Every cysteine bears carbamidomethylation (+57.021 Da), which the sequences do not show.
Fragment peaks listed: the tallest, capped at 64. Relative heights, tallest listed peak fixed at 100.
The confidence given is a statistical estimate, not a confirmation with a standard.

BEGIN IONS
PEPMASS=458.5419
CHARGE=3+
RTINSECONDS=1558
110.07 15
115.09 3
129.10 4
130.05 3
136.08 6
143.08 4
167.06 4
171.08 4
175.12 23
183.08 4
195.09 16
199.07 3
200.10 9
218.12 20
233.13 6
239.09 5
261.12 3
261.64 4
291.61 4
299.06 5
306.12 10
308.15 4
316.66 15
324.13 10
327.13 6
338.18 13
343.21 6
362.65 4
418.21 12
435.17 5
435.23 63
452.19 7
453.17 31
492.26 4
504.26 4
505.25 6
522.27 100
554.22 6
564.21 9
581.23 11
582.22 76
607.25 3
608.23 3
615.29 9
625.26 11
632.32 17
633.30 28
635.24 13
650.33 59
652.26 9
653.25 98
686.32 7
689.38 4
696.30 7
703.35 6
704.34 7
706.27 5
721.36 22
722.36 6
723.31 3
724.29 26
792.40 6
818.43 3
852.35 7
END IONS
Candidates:
#1 HGQ[Deamidated]EEAAQSPYR (very high, 99%)
Modified residues: deamidation on Q3 | Backbone bonds with an ion: 10 of 11 | Precursor neutral mass: 1372.604 Da
Labelled peaks:
| m/z | ion |
|---|---|
| 110.07 | imm(H) |
| 115.09 | internal AA-CO |
| 136.08 | imm(Y) |
| 143.08 | internal AA |
| 175.12 | y1 |
| 195.09 | b2 |
| 200.10 | internal AQ |
| 218.12 | y3++ |
| 233.13 | internal PY-CO |
| 261.12 | internal PY |
| 261.64 | y4++ |
| 291.61 | b5++ |
| 306.12 | b3-H2O |
| 316.66 | y5-H2O++ |
| 324.13 | b3 |
| 327.13 | b6++ |
| 338.18 | y2 |
| 362.65 | b7++ |
| 418.21 | y3-NH3 |
| 435.17 | b4-H2O |
| 435.23 | y3 |
| 453.17 | b4 |
| 504.26 | y4-H2O |
| 505.25 | y4-NH3 |
| 522.27 | y4 |
| 554.22 | a5 |
| 564.21 | b5-H2O |
| 582.22 | b5 |
| 625.26 | a6 |
| 632.32 | y5-H2O |
| 633.30 | y5-NH3 |
| 635.24 | b6-H2O |
| 650.33 | y5 |
| 653.25 | b6 |
| 696.30 | a7 |
| 703.35 | y6-H2O |
| 704.34 | y6-NH3 |
| 721.36 | y6 |
| 724.29 | b7 |
| 792.40 | y7 |
| 852.35 | b8 |

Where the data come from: organism=Homo sapiens. Cleavage enzyme: trypsin. Fragmentation method: HCD.